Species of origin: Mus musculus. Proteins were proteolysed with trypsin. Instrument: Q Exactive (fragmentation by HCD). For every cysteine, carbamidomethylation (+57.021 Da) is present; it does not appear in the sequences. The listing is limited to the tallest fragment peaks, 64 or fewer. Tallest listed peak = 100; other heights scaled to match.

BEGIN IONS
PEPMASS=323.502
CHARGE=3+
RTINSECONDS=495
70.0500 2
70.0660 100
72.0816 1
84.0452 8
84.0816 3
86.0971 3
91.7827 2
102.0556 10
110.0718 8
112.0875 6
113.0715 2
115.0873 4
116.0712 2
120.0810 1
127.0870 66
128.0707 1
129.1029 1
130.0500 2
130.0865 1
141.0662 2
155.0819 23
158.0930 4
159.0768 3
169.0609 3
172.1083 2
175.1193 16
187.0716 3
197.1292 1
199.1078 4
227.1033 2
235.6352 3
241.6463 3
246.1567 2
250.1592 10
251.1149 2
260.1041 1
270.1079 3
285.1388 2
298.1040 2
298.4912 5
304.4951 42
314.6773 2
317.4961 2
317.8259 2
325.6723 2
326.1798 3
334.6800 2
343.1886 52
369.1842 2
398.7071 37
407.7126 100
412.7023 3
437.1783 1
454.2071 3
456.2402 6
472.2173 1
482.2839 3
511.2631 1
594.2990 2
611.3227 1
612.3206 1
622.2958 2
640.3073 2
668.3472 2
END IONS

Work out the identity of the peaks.
70.0660  Imm-P
84.0452  Imm-E-H2O
102.0556  Imm-E
112.0875  Imm-R-NH3
127.0870  a_2
155.0819  b_2
158.0930  y_1-NH3
159.0768  int EG-CO
169.0609  int EG-H2O
172.1083  y_3^2
175.1193  y_1
187.0716  int EG
199.1078  int PE-CO
227.1033  int PE
241.6463  y_4-NH3^2
246.1567  y_2
250.1592  y_4^2
304.4951  y_8^3
314.6773  y_5^2
317.4961  precursor-H2O^3
317.8259  precursor-NH3^3
326.1798  y_3-NH3
334.6800  y_6-NH3^2
343.1886  y_6^2
398.7071  y_7-H2O^2
407.7126  y_7^2
456.2402  y_8^2
472.2173  int EGER
482.2839  y_4-NH3
611.3227  y_5-NH3
668.3472  y_6-NH3

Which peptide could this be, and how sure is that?
GPEGERPAR
Conf.: confident
Alternative assignments: none